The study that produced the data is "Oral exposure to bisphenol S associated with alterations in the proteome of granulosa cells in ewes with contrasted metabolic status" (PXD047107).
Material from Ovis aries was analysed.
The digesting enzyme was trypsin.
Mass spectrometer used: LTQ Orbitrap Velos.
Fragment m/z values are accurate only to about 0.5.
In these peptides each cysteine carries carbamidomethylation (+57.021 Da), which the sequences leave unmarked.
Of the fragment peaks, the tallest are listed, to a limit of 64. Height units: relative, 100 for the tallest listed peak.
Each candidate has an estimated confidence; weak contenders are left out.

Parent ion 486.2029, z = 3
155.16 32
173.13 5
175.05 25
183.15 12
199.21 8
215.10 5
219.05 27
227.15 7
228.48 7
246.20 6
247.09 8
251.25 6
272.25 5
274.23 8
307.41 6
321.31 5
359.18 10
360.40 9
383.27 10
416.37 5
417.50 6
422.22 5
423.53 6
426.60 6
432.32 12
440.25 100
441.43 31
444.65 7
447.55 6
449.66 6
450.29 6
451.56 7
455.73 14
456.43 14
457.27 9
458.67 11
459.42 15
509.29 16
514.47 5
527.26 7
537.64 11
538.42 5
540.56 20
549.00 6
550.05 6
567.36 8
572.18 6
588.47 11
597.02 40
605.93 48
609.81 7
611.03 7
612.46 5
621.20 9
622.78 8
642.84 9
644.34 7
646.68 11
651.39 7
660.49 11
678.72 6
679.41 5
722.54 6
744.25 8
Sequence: M[+15.9949]VLENFGGDGHAR with a calcium ion in place of two protons (+37.947 Da) (unlocalised), 0.90
Observed mass: 1455.587 Da
Peak annotations: 175.05 = y1; 219.05 = a2; 246.20 = y2; 247.09 = b2; 383.27 = y3; 440.25 = y4; 441.43 = y4 isotope; 509.29 = b9++ or b4-H2O; 527.26 = b4; 537.64 = b10++; 597.02 = y11-H2O++ or b11-H2O++; 605.93 = y11++; 612.46 = y6